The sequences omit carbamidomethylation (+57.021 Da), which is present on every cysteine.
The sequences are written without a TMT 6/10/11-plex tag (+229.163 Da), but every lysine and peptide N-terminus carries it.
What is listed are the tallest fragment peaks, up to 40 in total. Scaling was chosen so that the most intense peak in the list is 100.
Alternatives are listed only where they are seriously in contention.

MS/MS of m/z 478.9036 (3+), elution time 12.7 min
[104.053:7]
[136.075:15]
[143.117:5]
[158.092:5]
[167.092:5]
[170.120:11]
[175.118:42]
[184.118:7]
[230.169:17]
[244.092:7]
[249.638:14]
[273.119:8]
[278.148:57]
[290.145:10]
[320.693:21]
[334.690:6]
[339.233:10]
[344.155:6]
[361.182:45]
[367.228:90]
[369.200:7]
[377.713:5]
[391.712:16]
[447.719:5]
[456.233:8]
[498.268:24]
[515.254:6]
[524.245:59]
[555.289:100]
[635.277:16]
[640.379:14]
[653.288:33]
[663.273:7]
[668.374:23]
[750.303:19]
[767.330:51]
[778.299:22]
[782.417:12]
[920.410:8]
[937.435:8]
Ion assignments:
175.118	y(1)
290.145	y(2)
361.182	y(3)
524.245	y(4)
653.288	y(5)
767.330	y(6)
937.435	y(8)
367.228	b(1)
184.118	b(1) 2+
498.268	b(2)
249.638	b(2) 2+
555.289	b(3)
278.148	b(3) 2+
668.374	b(4)
334.690	b(4) 2+
782.417	b(5)
391.712	b(5) 2+
456.233	b(6) 2+
158.092	y(1)-NH3
273.119	y(2)-NH3
344.155	y(3)-NH3
635.277	y(5)-H2O
750.303	y(6)-NH3
920.410	y(8)-NH3
447.719	b(6)-NH3 2+
339.233	a(1)
640.379	a(4)
244.092	int NE
104.053	imm. M
136.075	imm. Y
230.169	tag ion
Likeliest peptide: HMGLNEYADR [99%]
Modifications: only the fixed ones | Bond coverage: 9 of 9 | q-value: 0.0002 | Order taken from the database: none

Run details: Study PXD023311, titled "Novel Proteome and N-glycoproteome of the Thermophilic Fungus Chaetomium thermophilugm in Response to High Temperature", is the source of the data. organism=Thermochaetoides thermophila. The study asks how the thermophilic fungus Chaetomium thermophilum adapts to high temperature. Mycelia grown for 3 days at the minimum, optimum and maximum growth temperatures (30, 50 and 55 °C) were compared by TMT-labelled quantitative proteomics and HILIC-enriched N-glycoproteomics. Experimental condition: strain: CGMCC 3.17990; material: mycelium; medium: CCM medium; time: 3 days growth; temperature: 30, 50 and 55 °C mixed in one TMT set; fraction: 10. Enzyme: trypsin. Instrument and fragmentation method: Q Exactive Plus, HCD.